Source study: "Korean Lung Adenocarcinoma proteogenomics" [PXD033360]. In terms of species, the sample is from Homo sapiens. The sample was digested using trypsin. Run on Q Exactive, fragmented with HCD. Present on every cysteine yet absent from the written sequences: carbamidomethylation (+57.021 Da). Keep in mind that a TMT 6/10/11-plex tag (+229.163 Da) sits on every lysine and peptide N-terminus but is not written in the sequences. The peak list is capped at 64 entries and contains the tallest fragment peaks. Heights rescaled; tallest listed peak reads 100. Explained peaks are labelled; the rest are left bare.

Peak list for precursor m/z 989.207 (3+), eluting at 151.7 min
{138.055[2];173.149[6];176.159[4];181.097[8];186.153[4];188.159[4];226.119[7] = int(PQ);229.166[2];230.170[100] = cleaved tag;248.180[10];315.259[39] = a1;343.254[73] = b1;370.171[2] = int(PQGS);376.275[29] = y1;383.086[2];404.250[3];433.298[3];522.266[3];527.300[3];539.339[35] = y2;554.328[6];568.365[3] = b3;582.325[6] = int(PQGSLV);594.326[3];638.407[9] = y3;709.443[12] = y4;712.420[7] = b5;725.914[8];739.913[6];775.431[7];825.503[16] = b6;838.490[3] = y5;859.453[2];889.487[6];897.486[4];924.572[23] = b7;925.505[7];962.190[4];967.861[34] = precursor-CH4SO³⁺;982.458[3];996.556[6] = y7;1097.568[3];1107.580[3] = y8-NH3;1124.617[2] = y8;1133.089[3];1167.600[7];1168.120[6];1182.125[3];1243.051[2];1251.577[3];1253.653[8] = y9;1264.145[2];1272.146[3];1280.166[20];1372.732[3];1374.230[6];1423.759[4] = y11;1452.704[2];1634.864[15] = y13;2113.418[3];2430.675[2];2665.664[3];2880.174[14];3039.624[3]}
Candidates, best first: {"LPQGSLVPYM[Oxidation]PNAVEQASEAVYK": "more likely than not", "LPQGSLVP[Oxidation]YMPNAVEQASEAVYK": "less likely"}
Localization is not certain.
Protein match: FAD synthase (FLAD1, Q8NFF5) | Location: 346-368 | Protein's organism: Homo sapiens | Measured neutral mass: 2964.599 Da